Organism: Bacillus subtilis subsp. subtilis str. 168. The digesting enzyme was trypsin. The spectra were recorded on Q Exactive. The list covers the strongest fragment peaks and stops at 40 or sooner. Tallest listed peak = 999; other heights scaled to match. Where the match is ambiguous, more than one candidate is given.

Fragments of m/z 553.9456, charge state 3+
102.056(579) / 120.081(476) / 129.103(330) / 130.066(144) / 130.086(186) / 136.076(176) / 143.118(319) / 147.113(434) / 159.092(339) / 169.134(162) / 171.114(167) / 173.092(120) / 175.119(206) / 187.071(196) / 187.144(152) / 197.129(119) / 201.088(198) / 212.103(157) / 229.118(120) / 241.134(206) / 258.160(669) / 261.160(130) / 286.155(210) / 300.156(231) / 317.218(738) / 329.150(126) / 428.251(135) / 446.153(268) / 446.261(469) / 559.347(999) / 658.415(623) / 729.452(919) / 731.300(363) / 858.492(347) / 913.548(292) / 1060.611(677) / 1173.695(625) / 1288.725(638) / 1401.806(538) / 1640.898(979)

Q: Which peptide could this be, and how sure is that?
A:
* WVSGGEDAEAVLEGLK | confident, 99%

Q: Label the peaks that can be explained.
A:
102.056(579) [immonium E] / 120.081(476) [none] / 129.103(330) [y1-H2O] / 130.066(144) [none] / 130.086(186) [y1-NH3] / 136.076(176) [none] / 143.118(319) [int AV-CO] / 147.113(434) [y1] / 159.092(339) [immonium W] / 169.134(162) [none] / 171.114(167) [int AV] / 173.092(120) [int AE-CO] / 175.119(206) [none] / 187.071(196) [int GE] / 187.144(152) [none] / 197.129(119) [none] / 201.088(198) [int AE] / 212.103(157) [none] / 229.118(120) [none] / 241.134(206) [none] / 258.160(669) [a2] / 261.160(130) [none] / 286.155(210) [b2] / 300.156(231) [int EAV] / 317.218(738) [y3] / 329.150(126) [none] / 428.251(135) [y4-H2O] / 446.153(268) [none] / 446.261(469) [y4] / 559.347(999) [y5] / 658.415(623) [y6] / 729.452(919) [y7] / 731.300(363) [b7] / 858.492(347) [y8] / 913.548(292) [none] / 1060.611(677) [none] / 1173.695(625) [none] / 1288.725(638) [none] / 1401.806(538) [none] / 1640.898(979) [none]

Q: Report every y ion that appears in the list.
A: y1, y3, y4, y5, y6, y7 and y8.

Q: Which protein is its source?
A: Isochorismate synthase MenF (menF, P23973), residues 163 to 178.

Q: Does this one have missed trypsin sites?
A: Zero.

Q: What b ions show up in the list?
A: b2 and b7.